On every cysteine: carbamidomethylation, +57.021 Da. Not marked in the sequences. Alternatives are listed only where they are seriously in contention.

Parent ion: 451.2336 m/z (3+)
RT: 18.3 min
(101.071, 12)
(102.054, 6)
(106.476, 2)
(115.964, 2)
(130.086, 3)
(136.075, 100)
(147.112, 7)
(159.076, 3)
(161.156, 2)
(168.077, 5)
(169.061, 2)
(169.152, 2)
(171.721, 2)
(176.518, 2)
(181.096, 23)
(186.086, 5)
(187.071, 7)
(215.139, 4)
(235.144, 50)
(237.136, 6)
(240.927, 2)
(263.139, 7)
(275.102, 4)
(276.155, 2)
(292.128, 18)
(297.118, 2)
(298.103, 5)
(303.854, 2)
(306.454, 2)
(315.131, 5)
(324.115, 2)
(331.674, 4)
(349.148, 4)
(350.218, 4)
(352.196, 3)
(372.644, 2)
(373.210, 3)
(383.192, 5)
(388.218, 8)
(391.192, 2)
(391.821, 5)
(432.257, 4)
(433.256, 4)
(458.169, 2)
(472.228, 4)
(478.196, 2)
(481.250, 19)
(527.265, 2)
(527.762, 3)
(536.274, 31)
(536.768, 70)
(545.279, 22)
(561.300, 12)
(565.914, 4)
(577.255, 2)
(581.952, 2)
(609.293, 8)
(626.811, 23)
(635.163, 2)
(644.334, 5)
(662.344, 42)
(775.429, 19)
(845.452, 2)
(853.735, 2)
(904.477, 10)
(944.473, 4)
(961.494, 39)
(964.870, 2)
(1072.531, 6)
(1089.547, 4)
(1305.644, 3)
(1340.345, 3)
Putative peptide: VYQGEITEREK, near certain, 99%
Modifications: none | Formula: C58H94N16O21 | Explained intensity: 81% | Bond coverage: 10 of 10 | From protein: Inter-alpha-trypsin inhibitor heavy chain H5 (ITIH5, Q86UX2) | Protein's organism: Homo sapiens | Order not shown by the fragments: none
Labelled peaks:
136.075: imm Y
536.768: y9-NH3++
235.144: a2
662.344: y5
961.494: y8
536.274: y9-H2O++
626.811: y10++
545.279: y9++
481.250: y8++
775.429: y6
292.128: int YQ
561.300: y4
101.071: imm Q
904.477: y7
388.218: y6++
147.112: y1
263.139: b2
187.071: int GE
1072.531: y9-NH3
102.054: imm E
186.086: int QG
644.334: y5-H2O
315.131: int QGE
215.139: int IT
1089.547: y9
349.148: int YQG
944.473: y8-NH3
432.257: y3
331.674: y5++
130.086: y1-NH3
159.076: int GE-CO
391.192: b3
276.155: y2
577.255: b5
297.118: int QGE-H2O
169.061: int GE-H2O

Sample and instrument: The sample was taken from Homo sapiens. The proteins had been digested by trypsin. Precursors were fragmented using HCD.